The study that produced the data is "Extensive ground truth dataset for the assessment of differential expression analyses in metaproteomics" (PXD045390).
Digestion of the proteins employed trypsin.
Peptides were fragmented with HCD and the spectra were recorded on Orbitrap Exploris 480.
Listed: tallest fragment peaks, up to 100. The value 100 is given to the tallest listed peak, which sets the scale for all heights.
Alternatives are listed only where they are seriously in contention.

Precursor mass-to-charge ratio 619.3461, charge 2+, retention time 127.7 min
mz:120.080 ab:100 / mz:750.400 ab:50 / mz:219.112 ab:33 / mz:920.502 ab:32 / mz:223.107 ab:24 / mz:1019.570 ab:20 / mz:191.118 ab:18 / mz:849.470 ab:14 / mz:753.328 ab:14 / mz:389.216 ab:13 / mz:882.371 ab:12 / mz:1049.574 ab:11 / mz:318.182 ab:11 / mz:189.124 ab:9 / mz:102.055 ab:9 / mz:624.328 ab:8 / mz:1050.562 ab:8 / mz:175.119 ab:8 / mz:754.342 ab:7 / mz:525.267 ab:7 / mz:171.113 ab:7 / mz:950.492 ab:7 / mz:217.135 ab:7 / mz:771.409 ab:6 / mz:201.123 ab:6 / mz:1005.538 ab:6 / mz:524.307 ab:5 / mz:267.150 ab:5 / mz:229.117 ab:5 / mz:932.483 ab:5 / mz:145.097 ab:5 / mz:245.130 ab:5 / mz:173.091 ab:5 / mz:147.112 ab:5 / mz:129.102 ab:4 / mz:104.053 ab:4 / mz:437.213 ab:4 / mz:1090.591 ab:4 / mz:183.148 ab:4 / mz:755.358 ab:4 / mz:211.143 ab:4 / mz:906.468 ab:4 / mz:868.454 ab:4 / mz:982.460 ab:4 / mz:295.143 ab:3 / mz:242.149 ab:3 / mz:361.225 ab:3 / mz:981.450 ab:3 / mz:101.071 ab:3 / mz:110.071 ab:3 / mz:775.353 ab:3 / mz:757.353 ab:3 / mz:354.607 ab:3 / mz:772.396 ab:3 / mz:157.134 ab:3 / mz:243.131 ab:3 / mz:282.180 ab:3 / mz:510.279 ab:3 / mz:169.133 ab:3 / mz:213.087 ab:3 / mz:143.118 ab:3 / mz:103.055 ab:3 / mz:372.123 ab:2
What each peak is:
120.080  imm(F)
750.400  y7
219.112  b2
920.502  y9
1019.570  y10
191.118  a2
849.470  y8
389.216  b4
1049.574  b10
318.182  b3
189.124  y2
171.113  y2-H2O
950.492  b9
201.123  internal TV
932.483  b9-H2O
1090.591  y11
242.149  internal AVA
361.225  a4
Best candidate: FAVAVPELTVLG plus a sodium ion in place of a proton (+21.982 Da), site not determined
Confidence: 0.90
Neutral mass: 1236.678 Da